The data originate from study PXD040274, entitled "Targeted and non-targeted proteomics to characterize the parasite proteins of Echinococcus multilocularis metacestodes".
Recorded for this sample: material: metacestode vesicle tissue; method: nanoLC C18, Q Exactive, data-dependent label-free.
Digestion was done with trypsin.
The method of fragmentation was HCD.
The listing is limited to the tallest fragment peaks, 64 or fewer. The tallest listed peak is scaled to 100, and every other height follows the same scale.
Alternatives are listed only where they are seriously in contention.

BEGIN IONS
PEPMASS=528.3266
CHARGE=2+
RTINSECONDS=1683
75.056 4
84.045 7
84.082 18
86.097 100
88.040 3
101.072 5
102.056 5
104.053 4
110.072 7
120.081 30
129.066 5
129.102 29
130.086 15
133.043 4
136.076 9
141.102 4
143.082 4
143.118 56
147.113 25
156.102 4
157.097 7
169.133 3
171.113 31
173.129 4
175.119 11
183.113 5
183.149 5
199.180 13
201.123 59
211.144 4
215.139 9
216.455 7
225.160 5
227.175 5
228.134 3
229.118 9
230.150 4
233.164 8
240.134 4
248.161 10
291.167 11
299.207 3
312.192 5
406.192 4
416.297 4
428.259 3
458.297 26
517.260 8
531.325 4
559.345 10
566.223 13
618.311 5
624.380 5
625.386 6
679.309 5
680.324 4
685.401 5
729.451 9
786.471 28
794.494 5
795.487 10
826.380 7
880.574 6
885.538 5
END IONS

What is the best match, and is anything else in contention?
GIVGGITPITK, 0.99

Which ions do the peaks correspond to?
84.082	imm. K-NH3
86.097	imm. L/I
129.102	y1-H2O
130.086	y1-NH3
143.118	a2
147.113	y1
157.097	int VG
171.113	b2
183.149	int PI-CO
211.144	int PI
215.139	int IT
228.134	int GGI
230.150	y2-H2O
248.161	y2
312.192	int ITP
458.297	y4
559.345	y5
729.451	y7
786.471	y8
885.538	y9

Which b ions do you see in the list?
b2.

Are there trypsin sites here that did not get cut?
None present.

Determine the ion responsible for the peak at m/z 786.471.
The ion observed at m/z 786.471 is y8. It represents the last 8 residues (GGITPITK), charge 1+.